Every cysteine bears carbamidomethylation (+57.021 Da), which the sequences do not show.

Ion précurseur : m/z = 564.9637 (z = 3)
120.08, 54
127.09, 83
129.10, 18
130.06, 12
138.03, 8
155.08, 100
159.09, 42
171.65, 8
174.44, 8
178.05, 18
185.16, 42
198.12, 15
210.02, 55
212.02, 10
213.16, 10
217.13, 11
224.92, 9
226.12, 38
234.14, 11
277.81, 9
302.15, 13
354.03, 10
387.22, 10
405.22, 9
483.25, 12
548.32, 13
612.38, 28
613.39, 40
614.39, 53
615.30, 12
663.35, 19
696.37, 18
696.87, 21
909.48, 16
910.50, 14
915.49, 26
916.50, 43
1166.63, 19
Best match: GPFPQSGIFVDKWSK
Probability correct: 0.99
Elemental formula: C81H117N19O21 | Calculated mass: 1691.8671 Da | Explained intensity: 51% | Cleavages seen: 7 of 14 | Protein: Putative thiosulfate sulfurtransferase, mitochondrial (C4B63_18g165, A0A2V2VMV5) | Neutral mass: 1691.869 Da
Fragment annotation: 120.08 imm(F), 127.09 a2, 129.10 y1-H2O, 155.08 b2, 159.09 imm(W), 198.12 internal-PQ-CO, 226.12 internal-PQ, 234.14 y2, 302.15 b3, 548.32 y4, 663.35 y5, 696.37 y12(2+), 696.87 y12(2+) M+1, 909.48 y7, 1166.63 y10

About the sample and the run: The study covers Leishmania tarentolae and Trypanosoma cruzi cruzi. For digestion, trypsin was used. Source instrument: Q Exactive.